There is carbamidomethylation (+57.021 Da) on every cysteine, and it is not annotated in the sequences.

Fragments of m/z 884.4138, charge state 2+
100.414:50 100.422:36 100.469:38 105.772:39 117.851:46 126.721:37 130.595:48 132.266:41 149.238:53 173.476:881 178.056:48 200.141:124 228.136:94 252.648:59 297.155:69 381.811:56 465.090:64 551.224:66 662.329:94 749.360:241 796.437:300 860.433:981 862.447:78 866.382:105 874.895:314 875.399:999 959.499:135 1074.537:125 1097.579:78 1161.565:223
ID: NLSEYSDVPLVM(+15.99)NDR, probability 90%
Modifications: oxidation on M12; Elemental formula: C74H118N20O28S; Bonds covered: 6 of 14; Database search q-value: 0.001; Source protein: Glutamate--cysteine ligase (gcs1, B6JX60); Location: 383-397; Precursor neutral mass: 1766.813 Da; Order taken from the database: N1-L2, S3-Y5, P9-V11, M12-R15
Labelled peaks: 200.141 -> a2, 228.136 -> b2, 297.155 -> b3-H2O, 551.224 -> y4, 796.437 -> y7-CH4SO, 860.433 -> y7, 875.399 -> p-H2O^2+, 959.499 -> y8, 1074.537 -> y9, 1161.565 -> y10

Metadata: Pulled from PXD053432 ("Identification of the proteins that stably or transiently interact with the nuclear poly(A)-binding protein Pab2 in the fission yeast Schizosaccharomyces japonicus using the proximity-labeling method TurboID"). The material is from Schizosaccharomyces japonicus. Cells lysed in RIPA buffer; biotinylated proteins captured on streptavidin beads, trypsin-digested, desalted on SOLAµ plates; label-free nanoLC-MS/MS (Easy-nLC 1200, 60-min C18 gradient) on Orbitrap Fusion; MaxQuant search. Recorded for this sample: material: vegetative cells; genotype: Pab2-TurboID fusion; treatment: bait: Pab2-TurboID proximity labeling; extract: streptavidin enrichment of biotinylated proteins. Protease for the digest: trypsin. Fragmentation: HCD; instrument: Orbitrap Fusion.